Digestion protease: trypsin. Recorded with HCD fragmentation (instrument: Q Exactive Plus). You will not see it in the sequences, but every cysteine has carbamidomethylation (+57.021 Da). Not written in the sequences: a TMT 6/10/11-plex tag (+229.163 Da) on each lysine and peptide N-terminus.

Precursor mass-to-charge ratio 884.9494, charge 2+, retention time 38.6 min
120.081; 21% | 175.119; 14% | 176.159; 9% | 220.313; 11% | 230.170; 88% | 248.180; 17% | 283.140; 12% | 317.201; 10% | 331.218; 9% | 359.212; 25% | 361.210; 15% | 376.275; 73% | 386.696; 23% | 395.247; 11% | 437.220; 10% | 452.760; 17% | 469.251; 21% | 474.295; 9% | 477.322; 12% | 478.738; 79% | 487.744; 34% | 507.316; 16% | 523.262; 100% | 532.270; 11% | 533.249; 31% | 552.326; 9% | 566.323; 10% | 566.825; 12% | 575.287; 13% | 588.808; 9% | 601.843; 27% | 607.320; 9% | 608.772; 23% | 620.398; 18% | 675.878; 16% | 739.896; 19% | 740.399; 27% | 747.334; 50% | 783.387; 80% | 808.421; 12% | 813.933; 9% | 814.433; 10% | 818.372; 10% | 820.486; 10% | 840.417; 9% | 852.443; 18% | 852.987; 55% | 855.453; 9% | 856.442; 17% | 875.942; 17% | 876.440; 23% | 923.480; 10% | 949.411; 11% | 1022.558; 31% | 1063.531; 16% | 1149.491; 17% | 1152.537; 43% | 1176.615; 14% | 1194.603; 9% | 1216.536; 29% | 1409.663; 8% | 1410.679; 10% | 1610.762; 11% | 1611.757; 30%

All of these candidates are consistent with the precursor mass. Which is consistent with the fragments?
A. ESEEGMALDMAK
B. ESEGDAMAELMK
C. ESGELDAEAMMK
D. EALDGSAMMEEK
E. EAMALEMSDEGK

It's B: ESEGDAMAELMK. Number of matched b and y ions: 5 for A, 13 for B, 4 for C, 3 for D and 3 for E.

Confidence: confident
Ions assigned: 230.170 -> intact tag, 376.275 -> y1, 747.334 -> b5, 1022.558 -> y7, 359.212 -> b1, 876.440 -> p-NH3++, 620.398 -> y3, 875.942 -> p-H2O++, 1149.491 -> b9, 507.316 -> y2, 575.287 -> b3, 949.411 -> b7, 820.486 -> y5, 1410.679 -> y11, 818.372 -> b6, 331.218 -> a1, 1194.603 -> y9